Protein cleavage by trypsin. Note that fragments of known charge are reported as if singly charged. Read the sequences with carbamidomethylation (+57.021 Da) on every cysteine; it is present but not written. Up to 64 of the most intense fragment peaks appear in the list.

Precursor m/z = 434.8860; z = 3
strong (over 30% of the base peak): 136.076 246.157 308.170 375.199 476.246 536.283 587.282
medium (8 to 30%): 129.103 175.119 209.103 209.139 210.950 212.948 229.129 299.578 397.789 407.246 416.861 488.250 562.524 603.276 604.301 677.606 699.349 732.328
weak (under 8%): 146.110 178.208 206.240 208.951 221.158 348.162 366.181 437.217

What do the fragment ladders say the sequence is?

The precursor's neutral mass is 1301.636 Da, given m/z 434.8860 and charge 3+.

y ions, from the C-terminus, starting at water plus a proton (19.018):
y1 175.119: +156.101 = R
y2 246.157: +71.038 = A
y3 375.199: +129.042 = E
y4 476.246: +101.047 = T
y5 604.301: +128.055 = Q
Last y -> MH+ (whole peptide): 698.34 = an unread stretch

From a start of one proton (1.007), the b ions read from the N-terminal end:
b(n) 308.170: +307.163 = an unread stretch
b(n) 407.246: +99.076 = V
b(n) 536.283: +129.037 = E
b(n) 699.349: +163.066 = Y

Together the steps give {307.163}VEYQTEAR, with each open stretch written as its mass.

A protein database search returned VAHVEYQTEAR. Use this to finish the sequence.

307.163: VAH, 307.164 by calculation
Peptide mass: 1301.636 Da (calculated).

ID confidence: very strong
Identified fragments: Imm-Y at 136.076 | y1 at 175.119 | int(AH) at 209.103 | y2-NH3 at 229.129 | y2 at 246.157 | b3 at 308.170 | y3 at 375.199 | b4 at 407.246 | int(AHVE) at 437.217 | y4 at 476.246 | b5 at 536.283 | y5-NH3 at 587.282 | y5 at 604.301 | b6 at 699.349